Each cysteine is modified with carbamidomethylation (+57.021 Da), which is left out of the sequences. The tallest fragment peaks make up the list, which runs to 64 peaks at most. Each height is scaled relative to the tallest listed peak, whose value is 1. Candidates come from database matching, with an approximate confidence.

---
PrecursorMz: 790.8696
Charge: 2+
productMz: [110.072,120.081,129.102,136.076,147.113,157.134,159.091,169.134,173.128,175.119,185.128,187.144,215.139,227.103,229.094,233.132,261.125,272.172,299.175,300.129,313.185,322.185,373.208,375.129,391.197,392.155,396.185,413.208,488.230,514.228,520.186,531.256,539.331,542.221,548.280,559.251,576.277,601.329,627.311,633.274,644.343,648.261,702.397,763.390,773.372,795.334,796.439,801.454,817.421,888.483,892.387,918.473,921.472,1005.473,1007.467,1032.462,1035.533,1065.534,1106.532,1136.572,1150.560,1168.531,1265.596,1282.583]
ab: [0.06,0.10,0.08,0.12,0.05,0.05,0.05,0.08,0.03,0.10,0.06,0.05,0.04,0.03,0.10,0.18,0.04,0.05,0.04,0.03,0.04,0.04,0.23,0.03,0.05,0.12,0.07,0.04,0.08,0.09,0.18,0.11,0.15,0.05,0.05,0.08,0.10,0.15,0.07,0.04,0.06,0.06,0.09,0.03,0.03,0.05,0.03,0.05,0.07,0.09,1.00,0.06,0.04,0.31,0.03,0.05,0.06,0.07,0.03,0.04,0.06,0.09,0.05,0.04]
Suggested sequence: LANNYLPFCDPEK
ID confidence: probable
Alternative assignments: -
Mods: only the fixed ones
Monoisotopic mass: 1579.7341 Da
Intensity explained: 58%
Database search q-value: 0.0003
Protein: Heterokaryon incompatibility domain-containing protein (SMACR_08522, A0A8S8ZHQ2)
Location: 803-815
Measured neutral mass: 1579.725 Da
Order not shown by the fragments: L1-A2, P11-E12
Assignments: imm(F) (120.08); y1-H2O+ (129.10); imm(Y) (136.08); y1+ (147.11); a2+ (157.13); b2+ (185.13); int PE (227.10); int NN (229.09); b3+ (299.18); int ANN (300.13); y3+ (373.21); int NYL (391.20); int NNY (392.16); b4-NH3+ (396.19); b4+ (413.21); y4+ (488.23); int PFCD (520.19); a5+ (548.28); b5-NH3+ (559.25); b5+ (576.28); y10-NH3++ (633.27); y5+ (648.26); y6+ (795.33); y7+ (892.39); y8+ (1005.47); y9+ (1168.53); y10+ (1282.58)

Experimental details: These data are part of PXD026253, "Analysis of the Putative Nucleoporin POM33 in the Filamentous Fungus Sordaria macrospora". Sample: Sordaria macrospora. Experimental condition: material: mycelium; medium: biomalt maize medium (BMM), liquid; time: 3 days growth; extract: anti-TagRFP-T pulldown, in-gel tryptic digest. The protease here was trypsin. Data acquired on Q Exactive HF. Processing: isotope clusters collapsed and converted to charge 1; other peaks left as measured.